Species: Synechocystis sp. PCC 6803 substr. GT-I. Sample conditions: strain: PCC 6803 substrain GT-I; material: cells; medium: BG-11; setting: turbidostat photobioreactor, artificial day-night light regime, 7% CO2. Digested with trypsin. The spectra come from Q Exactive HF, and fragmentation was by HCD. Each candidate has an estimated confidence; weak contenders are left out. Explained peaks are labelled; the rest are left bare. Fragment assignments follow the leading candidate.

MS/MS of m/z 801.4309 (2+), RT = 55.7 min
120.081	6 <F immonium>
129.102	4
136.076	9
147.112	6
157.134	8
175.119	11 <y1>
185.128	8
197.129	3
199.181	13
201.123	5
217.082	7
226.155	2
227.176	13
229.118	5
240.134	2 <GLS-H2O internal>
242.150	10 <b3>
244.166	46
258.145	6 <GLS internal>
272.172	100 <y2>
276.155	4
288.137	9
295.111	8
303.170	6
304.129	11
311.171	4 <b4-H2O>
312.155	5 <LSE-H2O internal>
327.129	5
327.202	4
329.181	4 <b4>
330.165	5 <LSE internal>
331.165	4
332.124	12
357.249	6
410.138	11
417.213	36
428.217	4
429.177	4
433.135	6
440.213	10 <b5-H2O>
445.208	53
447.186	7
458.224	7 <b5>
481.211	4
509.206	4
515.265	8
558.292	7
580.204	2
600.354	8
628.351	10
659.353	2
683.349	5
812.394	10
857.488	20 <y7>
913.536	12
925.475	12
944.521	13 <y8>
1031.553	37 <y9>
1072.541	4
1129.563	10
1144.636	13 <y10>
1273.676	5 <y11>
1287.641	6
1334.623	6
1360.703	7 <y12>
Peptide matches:
1. AGLSEISSPIIFDPR (firm, 99%)
Chemical formula: C72H116N18O23; Calculated mass: 1600.8461 Da; Mass error: +0.7 ppm; Backbone bonds with an ion: 8 of 14; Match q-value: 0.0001; Measured neutral mass: 1600.847 Da; Stretches of unproven order: A1-L3, P9-D13